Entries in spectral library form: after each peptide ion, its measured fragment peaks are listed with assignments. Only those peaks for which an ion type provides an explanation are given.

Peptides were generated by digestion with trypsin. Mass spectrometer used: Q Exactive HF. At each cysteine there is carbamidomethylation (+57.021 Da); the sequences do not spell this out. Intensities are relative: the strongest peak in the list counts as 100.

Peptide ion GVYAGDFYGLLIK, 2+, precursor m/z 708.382
136.076 [100] [Y immonium]
129.102 [39] [a2]
207.113 [11] [internal-YA-CO]
120.081 [10] [F immonium]
1025.558 [9] [y9]
320.160 [8] [b3]
235.107 [8] [internal-YA]
147.113 [5] [y1]
157.096 [4] [b2]
853.511 [3] [y7]
260.197 [3] [y2]
543.393 [2] [y5]
130.086 [2] [y1-NH3]
Match probability: 0.99